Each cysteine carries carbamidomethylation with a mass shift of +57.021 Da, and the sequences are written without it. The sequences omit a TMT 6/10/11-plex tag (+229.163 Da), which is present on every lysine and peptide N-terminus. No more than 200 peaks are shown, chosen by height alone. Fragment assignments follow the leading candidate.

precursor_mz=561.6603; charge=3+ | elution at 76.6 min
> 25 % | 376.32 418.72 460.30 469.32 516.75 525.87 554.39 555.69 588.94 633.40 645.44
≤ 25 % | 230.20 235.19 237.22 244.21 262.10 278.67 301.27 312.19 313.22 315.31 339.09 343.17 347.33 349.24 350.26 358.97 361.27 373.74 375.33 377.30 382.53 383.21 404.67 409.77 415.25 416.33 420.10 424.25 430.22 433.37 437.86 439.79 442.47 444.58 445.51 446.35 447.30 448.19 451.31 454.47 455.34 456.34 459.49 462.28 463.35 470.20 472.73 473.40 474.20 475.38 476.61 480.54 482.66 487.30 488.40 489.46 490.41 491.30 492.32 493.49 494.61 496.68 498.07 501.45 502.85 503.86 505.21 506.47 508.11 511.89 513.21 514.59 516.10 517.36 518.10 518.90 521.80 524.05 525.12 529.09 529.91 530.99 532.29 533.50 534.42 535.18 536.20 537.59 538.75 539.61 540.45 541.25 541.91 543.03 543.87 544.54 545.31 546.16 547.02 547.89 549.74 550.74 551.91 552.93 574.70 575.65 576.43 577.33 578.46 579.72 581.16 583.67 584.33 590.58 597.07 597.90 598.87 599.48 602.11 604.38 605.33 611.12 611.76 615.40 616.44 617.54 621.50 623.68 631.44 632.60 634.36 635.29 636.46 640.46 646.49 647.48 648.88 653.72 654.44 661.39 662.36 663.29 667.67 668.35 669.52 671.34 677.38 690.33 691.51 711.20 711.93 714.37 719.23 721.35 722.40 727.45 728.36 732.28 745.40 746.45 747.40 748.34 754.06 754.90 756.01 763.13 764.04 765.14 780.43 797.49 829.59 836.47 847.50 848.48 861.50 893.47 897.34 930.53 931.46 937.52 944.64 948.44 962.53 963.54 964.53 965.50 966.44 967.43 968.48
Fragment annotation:
376.32,y1 +K
489.46,y2 +L
576.43,y3 +S
633.40,y4 +G
746.45,y5 +I
847.50,y6 +T
962.53,y7 +D
487.30,b2 +AW
584.33,b3 +P
721.35,b4 +H
361.27,b4 2+
418.72,b5 2+ +D
525.87,b7 2+ +TI
554.39,b8 2+ +G
597.90,b9 2+ +S
654.44,b10 2+ +L
615.40,y4-H2O
460.30,b6-H2O 2+
516.75,b7-H2O 2+
545.31,b8-H2O 2+
588.94,b9-H2O 2+
645.44,b10-H2O 2+
469.32,b6 2+ or b2-H2O
555.69,precursor-H2O 3+
377.30,y1 isotope
488.40,b2 isotope
490.41,y2 isotope
577.33,y3 isotope
616.44,y4-H2O isotope
634.36,y4 isotope
722.40,b4 isotope
747.40,y5 isotope
848.48,y6 isotope
963.54,y7 isotope
Leading candidate: AWPHDTIGSLK
Estimated confidence: near certain, 99%
Modifications: only the fixed ones; Monoisotopic mass: 1681.9557 Da; Precursor mass error: +2.0 ppm; Taxon: Homo sapiens; Observed mass: 1681.959 Da; Residues whose order the peaks leave open: A1-W2

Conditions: The origin of the sample is Homo sapiens. Conditions of this sample: run type: fraction series; strain: Jurkat; material: cells; health: T-cell acute lymphoblastic leukemia cell line; time: 4 hours; tmt channels: vehicle (DMSO) x3, ALV1 1 µM, ALV2 1 µM; fraction: 4. enzyme=trypsin. Run on Orbitrap Fusion Lumos, fragmented with CID. Expect fragment mass errors of up to 0.5 m/z.